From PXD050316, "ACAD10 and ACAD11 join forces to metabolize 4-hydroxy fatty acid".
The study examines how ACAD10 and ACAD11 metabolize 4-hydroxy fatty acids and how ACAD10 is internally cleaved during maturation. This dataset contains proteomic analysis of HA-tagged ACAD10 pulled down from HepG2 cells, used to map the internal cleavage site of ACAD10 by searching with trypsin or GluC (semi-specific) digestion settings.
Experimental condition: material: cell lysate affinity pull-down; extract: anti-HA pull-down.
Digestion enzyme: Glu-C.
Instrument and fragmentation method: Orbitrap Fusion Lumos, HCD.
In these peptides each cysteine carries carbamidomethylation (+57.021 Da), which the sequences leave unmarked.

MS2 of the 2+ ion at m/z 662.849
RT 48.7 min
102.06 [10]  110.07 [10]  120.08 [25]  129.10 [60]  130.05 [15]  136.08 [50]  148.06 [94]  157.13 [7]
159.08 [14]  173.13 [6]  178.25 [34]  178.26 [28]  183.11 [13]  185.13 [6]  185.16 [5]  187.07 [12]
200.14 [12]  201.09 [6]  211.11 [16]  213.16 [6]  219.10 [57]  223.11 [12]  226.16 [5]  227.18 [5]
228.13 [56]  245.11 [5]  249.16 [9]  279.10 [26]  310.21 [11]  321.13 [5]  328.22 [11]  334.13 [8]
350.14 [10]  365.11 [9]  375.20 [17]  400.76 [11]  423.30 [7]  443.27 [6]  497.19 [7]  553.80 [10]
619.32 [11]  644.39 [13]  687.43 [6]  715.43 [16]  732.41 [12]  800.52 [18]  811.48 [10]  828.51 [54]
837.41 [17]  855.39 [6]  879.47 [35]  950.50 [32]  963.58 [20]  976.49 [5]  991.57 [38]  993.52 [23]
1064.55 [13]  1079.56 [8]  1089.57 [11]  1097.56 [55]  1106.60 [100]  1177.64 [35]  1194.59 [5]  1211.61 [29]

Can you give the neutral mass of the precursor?
By the relation M = (m/z − 1.00728) × 2, M is 1323.683 Da.

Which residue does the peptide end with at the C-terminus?
Glutamate, symbol E.

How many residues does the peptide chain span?
A total of 11 residues.

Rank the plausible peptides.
{"INFLRALYDAE": "high"}

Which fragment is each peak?
mz,ion
1106.60,b9
148.06,y1
219.10,y2
228.13,b2
1097.56,y9
828.51,b7
136.08,immonium Y
991.57,b8
1177.64,b10
950.50,y8
1211.61,y10
279.10,internal YD
120.08,immonium F
963.58,a8
800.52,a7
375.20,b3
837.41,y7
715.43,b6
211.11,b2-NH3
130.05,y1-H2O
159.08,internal DA-CO
644.39,b5
187.07,internal DA
200.14,a2
1089.57,b9-NH3
102.06,immonium E
350.14,internal YDA
553.80,b9(2+)
811.48,b7-NH3
1079.56,y9-H2O
334.13,y3
497.19,y4
157.13,internal AL-CO
185.13,internal AL
687.43,a6
201.09,y2-H2O